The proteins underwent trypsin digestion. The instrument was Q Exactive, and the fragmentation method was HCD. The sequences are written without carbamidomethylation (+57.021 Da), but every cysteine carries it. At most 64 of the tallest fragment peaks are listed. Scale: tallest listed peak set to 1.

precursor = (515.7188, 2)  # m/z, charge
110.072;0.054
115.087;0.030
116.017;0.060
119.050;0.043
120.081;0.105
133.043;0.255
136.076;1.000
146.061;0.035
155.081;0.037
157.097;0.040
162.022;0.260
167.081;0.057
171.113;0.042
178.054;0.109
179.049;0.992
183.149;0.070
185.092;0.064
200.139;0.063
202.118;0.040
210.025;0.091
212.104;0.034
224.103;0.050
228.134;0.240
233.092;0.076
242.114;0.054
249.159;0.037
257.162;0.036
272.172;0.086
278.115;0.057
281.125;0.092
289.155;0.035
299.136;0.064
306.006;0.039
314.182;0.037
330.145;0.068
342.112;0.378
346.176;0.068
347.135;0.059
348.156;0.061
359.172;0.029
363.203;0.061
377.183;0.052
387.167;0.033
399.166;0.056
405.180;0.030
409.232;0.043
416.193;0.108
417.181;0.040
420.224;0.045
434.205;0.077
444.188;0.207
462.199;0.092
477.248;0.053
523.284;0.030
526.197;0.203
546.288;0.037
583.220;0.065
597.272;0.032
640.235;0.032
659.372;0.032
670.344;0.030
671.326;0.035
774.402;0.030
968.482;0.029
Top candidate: GGLYGGPSYC (confident)
Calculated mass: 1029.4226 Da; Precursor mass error: +0.5 ppm; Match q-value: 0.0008; Measured neutral mass: 1029.423 Da; Stretches of unproven order: G1-L3, P7-S8
Peak identities: 179.049 y1; 342.112 y2; 526.197 y4; 583.220 y5; 640.235 y6; 228.134 b3; 200.139 a3; 155.081 internal-GP; 157.097 internal-PS-CO; 167.081 internal-PS-H2O; 171.113 internal-GL; 185.092 internal-PS; 212.104 internal-GGP; 224.103 internal-GPS-H2O; 242.114 internal-GPS; 278.115 internal-YGG; 299.136 internal-GGPS; 330.145 internal-PSY-H2O; 348.156 internal-PSY; 405.180 internal-GPSY; 133.043 imm(C(cam)); 136.076 imm(Y)